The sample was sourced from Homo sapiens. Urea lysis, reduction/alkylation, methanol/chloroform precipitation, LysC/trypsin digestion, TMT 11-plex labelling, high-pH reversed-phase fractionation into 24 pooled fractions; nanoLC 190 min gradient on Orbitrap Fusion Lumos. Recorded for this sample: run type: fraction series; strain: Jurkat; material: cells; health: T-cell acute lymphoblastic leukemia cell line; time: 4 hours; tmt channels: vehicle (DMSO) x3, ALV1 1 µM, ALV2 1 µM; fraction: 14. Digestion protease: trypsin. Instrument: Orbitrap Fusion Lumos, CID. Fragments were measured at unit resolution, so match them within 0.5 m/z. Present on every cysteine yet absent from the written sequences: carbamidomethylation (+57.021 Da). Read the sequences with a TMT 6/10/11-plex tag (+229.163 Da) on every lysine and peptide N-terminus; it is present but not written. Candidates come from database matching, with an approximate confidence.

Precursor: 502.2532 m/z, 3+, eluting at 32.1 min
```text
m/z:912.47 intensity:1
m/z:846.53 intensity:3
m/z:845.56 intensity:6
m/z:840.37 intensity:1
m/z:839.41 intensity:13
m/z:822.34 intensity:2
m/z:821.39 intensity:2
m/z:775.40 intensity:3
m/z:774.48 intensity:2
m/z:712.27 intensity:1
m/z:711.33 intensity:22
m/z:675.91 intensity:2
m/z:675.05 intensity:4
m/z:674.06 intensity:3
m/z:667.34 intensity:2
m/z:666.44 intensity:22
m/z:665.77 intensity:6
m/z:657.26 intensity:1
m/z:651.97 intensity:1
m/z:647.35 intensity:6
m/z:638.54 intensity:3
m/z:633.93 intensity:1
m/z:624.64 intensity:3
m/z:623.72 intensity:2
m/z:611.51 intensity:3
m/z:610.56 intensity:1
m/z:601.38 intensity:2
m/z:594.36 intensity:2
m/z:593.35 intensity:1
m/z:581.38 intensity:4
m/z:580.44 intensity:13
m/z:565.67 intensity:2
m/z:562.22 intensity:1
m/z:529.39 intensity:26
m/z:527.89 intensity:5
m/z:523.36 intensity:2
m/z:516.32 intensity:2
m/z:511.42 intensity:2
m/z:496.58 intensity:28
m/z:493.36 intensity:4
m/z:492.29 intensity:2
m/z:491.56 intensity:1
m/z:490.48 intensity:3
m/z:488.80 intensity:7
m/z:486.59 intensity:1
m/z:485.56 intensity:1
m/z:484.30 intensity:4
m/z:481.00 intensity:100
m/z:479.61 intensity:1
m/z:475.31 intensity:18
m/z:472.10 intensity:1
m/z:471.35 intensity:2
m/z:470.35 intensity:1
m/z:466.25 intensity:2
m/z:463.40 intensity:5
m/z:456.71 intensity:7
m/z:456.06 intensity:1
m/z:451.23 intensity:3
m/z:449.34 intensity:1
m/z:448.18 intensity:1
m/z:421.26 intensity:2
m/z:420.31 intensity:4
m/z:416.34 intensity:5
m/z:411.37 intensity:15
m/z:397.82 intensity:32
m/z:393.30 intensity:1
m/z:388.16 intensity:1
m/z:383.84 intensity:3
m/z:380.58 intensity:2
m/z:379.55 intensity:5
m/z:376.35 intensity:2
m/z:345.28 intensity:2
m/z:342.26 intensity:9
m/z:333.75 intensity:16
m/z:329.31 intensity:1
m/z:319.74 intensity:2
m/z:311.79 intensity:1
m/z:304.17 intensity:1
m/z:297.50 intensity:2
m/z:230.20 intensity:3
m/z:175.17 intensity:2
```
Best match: VSIHQMEM(ox)ER, probability 99%
Calculated monoisotopic mass: 1503.7377 Da | Precursor error: +0.1 ppm | Bonds covered: 7 of 9 | Protein: DNA replication complex GINS protein SLD5 (GINS4, Q9BRT9) | Species: Homo sapiens | Order not fixed by the main ion series: V1-S2, E9-R10
Annotation:
397.82	b5++
496.58	precursor-H2O+++
529.39	b3+
666.44	b4+
711.33	y5+
333.75	b4++
411.37	y6-H2O++
839.41	y6+
580.44	y4+ or y9-NH3++
488.80	y7++
527.89	b7++
463.40	b6++
416.34	b2+
420.31	y6++
451.23	y3+
822.34	y6-NH3+
511.42	b3-H2O+
601.38	b8++
667.34	b4+ isotope
840.37	y6+ isotope
712.27	y5+ isotope